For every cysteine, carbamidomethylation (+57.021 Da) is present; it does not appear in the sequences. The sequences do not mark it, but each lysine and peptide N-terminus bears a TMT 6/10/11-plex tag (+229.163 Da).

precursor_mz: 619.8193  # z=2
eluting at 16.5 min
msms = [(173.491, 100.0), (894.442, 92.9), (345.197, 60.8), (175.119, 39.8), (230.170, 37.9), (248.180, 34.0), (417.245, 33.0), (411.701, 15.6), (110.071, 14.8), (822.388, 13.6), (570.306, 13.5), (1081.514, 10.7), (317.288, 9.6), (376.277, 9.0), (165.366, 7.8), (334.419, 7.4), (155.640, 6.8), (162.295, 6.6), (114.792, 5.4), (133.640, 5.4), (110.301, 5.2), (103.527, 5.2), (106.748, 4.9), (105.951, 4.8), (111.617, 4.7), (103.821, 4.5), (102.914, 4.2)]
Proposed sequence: DPQHDLER [strong, 85%] or something else [very weak, 15%]
PTMs: only the fixed ones; Chemical formula: C49[13C]4H84N15[15N]O18; Monoisotopic mass: 1237.6254 Da; Precursor mass error: -1.1 ppm; Cleavages seen: 4 of 7; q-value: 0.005; Observed mass: 1237.624 Da
Annotated peaks:
H immonium 110.071
y(1) 175.119
cleaved tag 230.170
b(1) 345.197
b(5)(2+) 411.701
y(3) 417.245
b(3) 570.306
b(5) 822.388
y(7) 894.442

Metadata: The specimen is from Sus scrofa domesticus. Conditions of this sample: strain: Large White; material: myocardial tissue. Proteins were digested with trypsin. Peptides were fragmented with HCD and the spectra were recorded on Orbitrap Fusion.